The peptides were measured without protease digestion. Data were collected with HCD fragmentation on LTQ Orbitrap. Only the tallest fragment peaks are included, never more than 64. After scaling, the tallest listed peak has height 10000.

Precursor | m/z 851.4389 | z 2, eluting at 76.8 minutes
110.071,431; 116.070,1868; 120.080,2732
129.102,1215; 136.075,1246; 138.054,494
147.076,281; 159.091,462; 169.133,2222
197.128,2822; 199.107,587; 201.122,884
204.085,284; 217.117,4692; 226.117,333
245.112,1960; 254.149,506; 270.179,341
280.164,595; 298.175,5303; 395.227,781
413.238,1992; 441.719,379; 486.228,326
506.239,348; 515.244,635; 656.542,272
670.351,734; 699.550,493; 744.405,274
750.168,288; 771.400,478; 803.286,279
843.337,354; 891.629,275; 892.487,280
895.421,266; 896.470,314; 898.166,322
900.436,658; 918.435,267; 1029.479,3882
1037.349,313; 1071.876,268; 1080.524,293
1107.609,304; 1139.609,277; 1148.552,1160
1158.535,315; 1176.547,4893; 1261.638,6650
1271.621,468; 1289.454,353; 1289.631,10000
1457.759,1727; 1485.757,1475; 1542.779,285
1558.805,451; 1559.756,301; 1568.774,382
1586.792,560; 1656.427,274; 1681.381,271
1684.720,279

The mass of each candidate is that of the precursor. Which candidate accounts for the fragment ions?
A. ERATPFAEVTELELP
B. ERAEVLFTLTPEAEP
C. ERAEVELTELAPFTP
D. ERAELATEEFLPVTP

Select D (ERAELATEEFLPVTP).

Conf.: 99%
Peak assignments: 116.070 y1; 217.117 y2; 413.238 y4; 486.228 b4; 670.351 b6; 771.400 b7; 900.436 b8; 1029.479 b9; 515.244 b9²⁺; 1176.547 b10; 1289.631 b11; 1485.757 b13; 1586.792 b14; 199.107 y2-H2O; 298.175 y3-H2O; 395.227 y4-H2O; 441.719 b8-H2O²⁺; 506.239 b9-H2O²⁺; 1158.535 b10-H2O; 1271.621 b11-H2O; 1148.552 a10; 1261.638 a11; 1457.759 a13; 1558.805 a14; 169.133 internal PV-CO; 197.128 internal PV; 201.122 internal VT; 120.080 imm. F